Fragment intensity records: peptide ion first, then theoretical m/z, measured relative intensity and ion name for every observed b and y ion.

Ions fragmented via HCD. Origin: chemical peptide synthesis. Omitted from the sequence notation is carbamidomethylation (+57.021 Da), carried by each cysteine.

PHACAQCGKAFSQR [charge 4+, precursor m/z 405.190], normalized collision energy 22
477.2347=1000 y8^2+
466.1867=248 b4
397.2194=217 y7^2+
537.2238=167 b5
541.2640=137 y9^2+
390.2096=133 y3
608.3151=114 y5
233.5970=113 b4^2+
235.1190=103 b2
333.1448=98 b6^2+
269.1155=79 b5^2+
576.7826=74 y10^2+
665.2824=55 b6
318.4922=30 y8^3+
306.1561=29 b3
368.7086=28 y6^2+
175.1190=25 y1
303.1775=23 y2
384.8575=17 y10^3+

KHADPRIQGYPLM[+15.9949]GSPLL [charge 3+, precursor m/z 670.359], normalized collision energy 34
583.8069=1000 b10^2+
688.8753=994 b12^2+
342.2387=946 y3
452.2252=793 b4
132.1019=347 y1
245.1860=308 y2
632.3333=292 b11^2+
1166.6066=278 b10
834.4197=152 b15^2+
762.3930=134 b13^2+
790.9037=131 b14^2+
266.1612=128 b2
502.2752=99 b9^2+
337.1983=96 b3
473.7645=38 b8^2+

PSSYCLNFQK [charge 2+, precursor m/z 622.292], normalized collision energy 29
1146.5248=1000 y9
1059.4928=887 y8
185.0921=574 b2
809.3975=529 y6
972.4608=328 y7
536.2827=297 y4
649.3668=258 y5
422.2398=218 y3
147.1128=201 y1
272.1241=170 b3
822.3451=130 b7
595.2181=110 b5
275.1714=110 y2
708.3021=97 b6
435.1874=91 b4
969.4135=71 b8
1097.4720=50 b9
486.7340=36 y7^2+
405.2024=29 y6^2+
530.2501=9 y8^2+

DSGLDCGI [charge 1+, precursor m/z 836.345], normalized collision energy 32
349.1540=1000 y3
373.1718=542 b4
260.0877=468 b3
488.1987=381 b5
464.1810=248 y4
203.0663=166 b2
648.2294=109 b6
705.2509=78 b7
189.1234=76 y2
132.1019=52 y1
577.2650=32 y5
634.2865=25 y6
721.3185=9 y7

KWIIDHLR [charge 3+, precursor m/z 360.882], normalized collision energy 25
653.3729=1000 y5
540.2889=635 y4
476.7718=488 y7^2+
425.2619=482 y3
288.2030=472 y2
383.7321=383 y6^2+
213.1346=375 y3^2+
766.4570=330 y6
175.1190=301 y1
327.1901=190 y5^2+
428.2656=162 b3
270.6481=138 y4^2+
656.3766=73 b5
315.1815=38 b2
397.2214=28 b6^2+
271.1785=26 b4^2+
158.0944=24 b2^2+
541.3497=17 b4

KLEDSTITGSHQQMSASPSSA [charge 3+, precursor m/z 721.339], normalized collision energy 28
361.1718=1000 y4
901.4229=870 b17^2+
177.0870=606 y2
713.3521=457 b13^2+
857.9069=420 b16^2+
778.8723=297 b14^2+
822.3883=260 b15^2+
486.2558=246 b4
649.3228=182 b12^2+
993.4653=162 b19^2+
448.2038=160 y5
787.4196=107 b7
1169.5797=94 b11
674.3356=90 b6
264.1190=87 y3
896.3943=85 y18^2+
888.4673=72 b8
1297.6383=64 b12
573.2878=49 b5
242.1863=46 b2
585.2935=45 b11^2+
371.2289=41 b3
1032.5208=41 b10
1036.9813=31 b20^2+
606.2729=29 y7

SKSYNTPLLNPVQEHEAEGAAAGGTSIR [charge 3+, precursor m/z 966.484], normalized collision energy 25
1109.0665=1000 y22^2+
890.4346=467 y18^2+
947.4561=391 y19^2+
1060.5382=285 y12
1060.5402=285 y21^2+
860.4584=262 y10
681.3203=256 b6
919.4576=254 b16^2+
216.1343=235 b2
1159.5905=202 y23^2+
1341.6595=199 y26^2+
891.4570=186 b8
1216.6118=167 y24^2+
1019.4974=156 b18^2+
989.5010=148 y11
1118.5841=144 b10
1189.5808=143 y13
1003.9982=142 y20^2+
663.8235=133 y14^2+
732.3999=131 y8
590.3256=123 y6
580.2725=90 b5
661.3628=87 y7
792.3741=87 y16^2+
1326.6396=82 y14
1298.1436=75 y25^2+
303.1663=75 b3
854.9363=74 b15^2+
1083.5267=71 b20^2+
954.9761=71 b17^2+
803.4370=65 y9
728.3448=63 y15^2+
1119.0453=61 b21^2+
175.1190=55 y1
1455.6823=50 y15
1154.5638=49 b22^2+
466.2296=42 b4
1571.8064=41 b14
1048.0082=39 b19^2+
1583.7408=36 y16
1314.7052=35 b12
1779.8621=27 y18
786.4069=20 b14^2+
375.2350=19 y3
608.3220=19 b11^2+
559.7957=18 b10^2+
778.3730=18 b7

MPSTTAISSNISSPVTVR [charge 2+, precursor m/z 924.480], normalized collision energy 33
1146.6113=1000 y11
1259.6954=421 y12
745.4203=307 y7
1330.7325=300 y13
1059.5793=297 y10
1431.7802=200 y14
972.5472=162 y9
175.1190=147 y1
589.2650=144 b6
658.3882=120 y6
316.1326=117 b3
858.5043=115 y8
1619.8599=112 y16
571.3562=110 y5
702.3491=88 b7
1532.8279=73 y15
229.1005=71 b2
518.2279=60 b5
858.9600=57 y17^2+
375.2350=50 y3
417.1802=42 b4
274.1874=37 y2
1190.5721=32 b12
789.3811=23 b8
1103.5402=18 b11
1716.9126=13 y17

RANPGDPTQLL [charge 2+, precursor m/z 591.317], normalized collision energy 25
937.4486=1000 b9
525.7700=950 b10^2+
611.2896=629 b6
245.1860=477 y2
342.1884=196 b3
809.3900=175 b8
571.3450=142 y5
840.4462=138 y8
132.1019=90 y1
405.1987=74 b8^2+
1050.5327=72 b10
373.2445=72 y3
496.2627=65 b5

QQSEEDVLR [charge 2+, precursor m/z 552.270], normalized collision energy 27
847.4156=1000 y7
631.3409=593 y5
502.2984=400 y4
288.2030=252 y2
760.3835=249 y6
387.2714=239 y3
175.1190=204 y1
257.1244=141 b2
424.2114=103 y7^2+
975.4742=33 y8
488.2407=19 y8^2+
344.1565=12 b3
380.6954=9 y6^2+
816.3370=3 b7

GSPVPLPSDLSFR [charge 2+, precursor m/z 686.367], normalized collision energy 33
1031.5520=1000 y9
821.4152=449 y7
411.2112=160 y7^2+
242.1135=137 b3
341.1819=94 b4
175.1190=77 y1
522.3035=69 y4
516.2797=60 y9^2+
724.3624=38 y6
1130.6205=37 y10
934.4993=23 y8

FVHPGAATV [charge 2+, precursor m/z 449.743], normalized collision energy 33
384.2030=1000 b3
118.0863=506 y1
680.3515=475 b7
110.0706=348 imm. H
609.3143=324 b6
219.1339=288 y2
781.3992=107 b8
538.2772=64 b5
515.2824=49 y6
305.1608=27 b6^2+
247.1441=27 b2
391.2032=18 b8^2+
481.2558=18 b4
269.6423=13 b5^2+
340.6794=13 b7^2+
418.2296=8 y5
290.1711=3 y3